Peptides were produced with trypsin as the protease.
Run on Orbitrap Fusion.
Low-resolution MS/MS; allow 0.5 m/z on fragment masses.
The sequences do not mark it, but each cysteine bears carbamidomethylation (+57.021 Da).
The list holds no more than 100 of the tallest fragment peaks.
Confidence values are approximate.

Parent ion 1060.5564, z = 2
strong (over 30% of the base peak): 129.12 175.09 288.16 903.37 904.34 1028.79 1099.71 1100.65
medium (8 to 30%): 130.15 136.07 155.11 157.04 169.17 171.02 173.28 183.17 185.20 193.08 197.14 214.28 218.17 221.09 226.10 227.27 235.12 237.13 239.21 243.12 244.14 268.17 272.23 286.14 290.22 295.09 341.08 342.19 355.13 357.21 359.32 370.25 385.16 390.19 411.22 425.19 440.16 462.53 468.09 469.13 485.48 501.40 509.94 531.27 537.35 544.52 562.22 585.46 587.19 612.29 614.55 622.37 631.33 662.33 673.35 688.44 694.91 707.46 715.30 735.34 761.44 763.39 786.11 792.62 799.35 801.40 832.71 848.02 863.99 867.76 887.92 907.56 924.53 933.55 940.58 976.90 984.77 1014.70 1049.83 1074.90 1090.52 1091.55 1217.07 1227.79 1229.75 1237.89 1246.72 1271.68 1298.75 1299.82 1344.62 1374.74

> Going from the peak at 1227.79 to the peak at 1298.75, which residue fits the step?
The match is alanine (A): gap 70.96, residue mass 71.04.

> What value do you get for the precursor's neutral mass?
2119.098 Da, found by subtracting 1.00728 from the m/z and multiplying the difference by 2.

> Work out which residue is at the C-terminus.
R, arginine.

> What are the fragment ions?
175.09: y1 +R, 288.16: y2 +L, 662.33: y6, 761.44: y7 +V, 903.37: y9 +AA, 1099.71: y11 +PV, 1227.79: y12 +K, 614.55: y12++, 1298.75: y13 +A, 792.62: y16++ +LGD, 243.12: b2 +LE, 390.19: b3 +F, 537.35: b4 +M[+15.9949], 385.16: y3-H2O, 622.37: a5, 707.46: b6 or y14++, 904.34: y9 isotope, 1100.65: y11 isotope, 1299.82: y13 isotope

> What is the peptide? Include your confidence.
1. LEFM[+15.9949]LGDAKPVAAVTTGDLR, 0.99

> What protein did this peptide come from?
Linear gramicidin synthetase subunit D (mps2, Q3L891), residues 1624 to 1643.

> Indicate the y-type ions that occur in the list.
y1, y2, y6, y7, y9, y11, y12, y13 and y16.

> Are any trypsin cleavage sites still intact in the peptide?
No missed cleavages.